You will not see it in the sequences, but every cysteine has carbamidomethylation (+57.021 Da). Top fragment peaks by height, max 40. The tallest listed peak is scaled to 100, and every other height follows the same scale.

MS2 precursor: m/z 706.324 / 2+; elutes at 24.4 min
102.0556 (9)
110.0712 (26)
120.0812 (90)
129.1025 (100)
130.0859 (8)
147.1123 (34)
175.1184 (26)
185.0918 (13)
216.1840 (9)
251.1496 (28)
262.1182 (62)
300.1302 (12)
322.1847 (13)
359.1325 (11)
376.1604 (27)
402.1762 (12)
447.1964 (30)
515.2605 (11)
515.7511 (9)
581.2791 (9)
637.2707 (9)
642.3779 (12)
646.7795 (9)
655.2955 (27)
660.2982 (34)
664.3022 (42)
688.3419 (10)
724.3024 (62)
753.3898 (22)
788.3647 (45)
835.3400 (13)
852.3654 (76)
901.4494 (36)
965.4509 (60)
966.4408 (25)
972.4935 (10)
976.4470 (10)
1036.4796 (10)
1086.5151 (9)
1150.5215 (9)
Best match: FNNALQSSM(ox)NNR [confident]
Calculated mass: 1410.6310 Da; Explained intensity: 55%; Bonds covered: 7 of 11; Observed mass: 1410.633 Da; Specificity: one end was not made by the enzyme
Annotated peaks:
- 120.08: F immonium
- 175.12: y1
- 262.12: b2
- 300.13: internal NNA
- 359.13: b3-NH3
- 376.16: b3
- 447.20: b4
- 637.27: y5
- 688.34: b6
- 724.30: y6
- 788.36: y7-CH4SO
- 835.34: y7-NH3
- 852.37: y7
- 901.45: y8-CH4SO
- 965.45: y8
- 1036.48: y9
- 1150.52: y10

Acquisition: Organism(s): Nasonia vitripennis. Cleaved with trypsin. Instrument: Q Exactive HF.